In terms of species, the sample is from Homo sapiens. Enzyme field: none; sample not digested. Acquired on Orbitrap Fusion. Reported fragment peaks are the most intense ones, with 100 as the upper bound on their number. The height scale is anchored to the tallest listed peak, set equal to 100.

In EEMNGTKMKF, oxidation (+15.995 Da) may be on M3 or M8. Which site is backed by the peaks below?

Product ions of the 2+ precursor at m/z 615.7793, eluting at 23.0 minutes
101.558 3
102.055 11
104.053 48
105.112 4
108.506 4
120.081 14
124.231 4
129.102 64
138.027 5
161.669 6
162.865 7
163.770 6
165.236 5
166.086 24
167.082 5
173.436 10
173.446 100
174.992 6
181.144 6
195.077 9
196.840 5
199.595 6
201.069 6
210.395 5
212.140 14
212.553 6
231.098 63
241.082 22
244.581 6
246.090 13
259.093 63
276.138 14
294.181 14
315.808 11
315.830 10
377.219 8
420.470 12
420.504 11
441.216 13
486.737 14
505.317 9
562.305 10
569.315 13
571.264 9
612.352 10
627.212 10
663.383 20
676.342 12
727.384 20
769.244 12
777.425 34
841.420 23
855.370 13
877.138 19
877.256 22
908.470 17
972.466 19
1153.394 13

The peptide is EEMNGTKM[+15.9949]KF, with the modification on M8. The ions y4+ at 569.315, y6+ at 727.384 and y7+ at 841.420 fit M8 and not M3.

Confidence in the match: very strong, 99%
Labelled peaks:
* 166.086 = y1+
* 294.181 = y2+
* 441.216 = y3+
* 569.315 = y4+
* 727.384 = y6+
* 841.420 = y7+
* 972.466 = y8+
* 486.737 = y8++
* 259.093 = b2+
* 377.219 = y3-CH4SO+
* 505.317 = y4-CH4SO+
* 663.383 = y6-CH4SO+
* 777.425 = y7-CH4SO+
* 908.470 = y8-CH4SO+
* 241.082 = b2-H2O+
* 102.055 = a1+
* 231.098 = a2+
* 104.053 = Imm-M
* 120.081 = Imm-F